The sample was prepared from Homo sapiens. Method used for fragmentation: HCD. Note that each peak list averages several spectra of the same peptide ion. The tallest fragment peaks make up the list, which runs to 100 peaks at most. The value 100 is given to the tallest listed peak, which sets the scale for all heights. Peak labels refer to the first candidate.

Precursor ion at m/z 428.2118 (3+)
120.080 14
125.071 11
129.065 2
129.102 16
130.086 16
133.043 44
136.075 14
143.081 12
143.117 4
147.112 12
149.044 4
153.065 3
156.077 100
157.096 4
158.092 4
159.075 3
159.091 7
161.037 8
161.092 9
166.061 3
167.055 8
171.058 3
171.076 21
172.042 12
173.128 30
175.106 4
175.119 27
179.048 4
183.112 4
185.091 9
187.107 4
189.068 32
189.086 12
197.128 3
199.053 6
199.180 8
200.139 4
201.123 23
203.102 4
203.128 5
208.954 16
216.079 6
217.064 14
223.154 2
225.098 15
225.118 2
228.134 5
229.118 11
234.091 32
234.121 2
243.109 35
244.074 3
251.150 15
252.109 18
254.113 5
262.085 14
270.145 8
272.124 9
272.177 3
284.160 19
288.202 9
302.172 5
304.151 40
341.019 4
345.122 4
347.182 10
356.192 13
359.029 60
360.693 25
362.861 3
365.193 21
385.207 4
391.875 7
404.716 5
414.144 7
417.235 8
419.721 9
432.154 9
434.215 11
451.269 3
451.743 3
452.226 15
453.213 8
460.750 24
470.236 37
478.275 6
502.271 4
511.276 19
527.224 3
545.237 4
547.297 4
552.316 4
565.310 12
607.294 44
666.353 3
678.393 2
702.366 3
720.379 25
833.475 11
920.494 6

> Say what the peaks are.
156.077 [y1], 607.294 [y5], 133.043 [a1], 304.151 [y5^2+], 470.236 [y4], 243.109 [y2], 234.091 [a2], 173.128 [int. SI-CO], 360.693 [y6^2+], 720.379 [y6], 460.750 [y8^2+], 201.123 [int. SI], 171.076 [int. TS-H2O], 365.193 [int. LHN], 284.160 [int. TSI-H2O], 511.276 [y9^2+], 252.109 [int. HN], 225.098 [y2-H2O], 452.226 [y4-H2O], 251.150 [int. LH], 262.085 [b2], 356.192 [y3], 189.086 [int. TS], 432.154 [b4-H2O], 185.091 [int. TT-H2O], 161.092 [int. TS-CO], 417.235 [y7^2+], 453.213 [y4-NH3], 478.275 [int. ILHN], 920.494 [y8], 228.134 [int. NL], 302.172 [int. TSI], 502.271 [y9-H2O^2+], 183.112 [int. SI-H2O], 175.106 [int. TT-CO], 345.122 [b3-H2O], 203.102 [int. TT], 545.237 [b5-H2O], 200.139 [int. NL-CO], 244.074 [b2-H2O], 451.743 [y8-H2O^2+], 702.366 [y6-H2O], 451.269 [int. SILH], 223.154 [int. LH-CO]

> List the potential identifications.
* C[+57.0215]TTSILHNLSH: high, 99%

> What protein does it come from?
Junction plakoglobin (JUP, P14923), residues 204 to 214.

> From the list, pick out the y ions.
y1, y2, y3, y4, y5, y6, y7, y8 and y9.